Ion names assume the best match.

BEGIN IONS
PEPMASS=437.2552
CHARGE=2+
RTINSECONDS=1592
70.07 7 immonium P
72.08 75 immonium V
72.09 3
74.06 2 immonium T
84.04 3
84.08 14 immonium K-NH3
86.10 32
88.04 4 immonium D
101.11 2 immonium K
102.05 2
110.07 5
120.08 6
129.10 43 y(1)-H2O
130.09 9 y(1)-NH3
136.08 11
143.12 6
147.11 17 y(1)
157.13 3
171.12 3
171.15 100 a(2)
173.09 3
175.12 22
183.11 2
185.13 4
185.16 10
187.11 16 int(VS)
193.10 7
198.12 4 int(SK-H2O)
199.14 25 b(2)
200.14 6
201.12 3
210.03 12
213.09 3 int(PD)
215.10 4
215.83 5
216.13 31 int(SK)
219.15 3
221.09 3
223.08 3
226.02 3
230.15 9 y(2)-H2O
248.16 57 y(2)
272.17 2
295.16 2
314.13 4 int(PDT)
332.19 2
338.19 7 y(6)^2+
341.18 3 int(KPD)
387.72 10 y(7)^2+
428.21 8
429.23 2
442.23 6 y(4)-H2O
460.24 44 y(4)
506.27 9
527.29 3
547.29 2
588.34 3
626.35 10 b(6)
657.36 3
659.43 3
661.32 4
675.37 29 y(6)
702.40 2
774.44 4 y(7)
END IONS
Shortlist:
#1 VVSKPDTK, near certain
Modifications: none
Molecular formula: C38H68N10O13
Explained intensity: 72%
Cleavages seen: 5 of 7
Source protein: Large ribosomal subunit protein bL35c (rpl35, D1J760)
Residues: 49-56
Residues the ladder does not order: S3-K4, P5-D6

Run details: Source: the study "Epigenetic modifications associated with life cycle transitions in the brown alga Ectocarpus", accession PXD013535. The sample comes from Ectocarpus siliculosus. Sample details: strain: Ec32; material: histones from isolated nuclei; extract: acid-extracted histones, SDS-PAGE gel band, protease digest. Protein cleavage by trypsin. The fragmentation method was HCD, and the measurements were made on Q Exactive HF-X.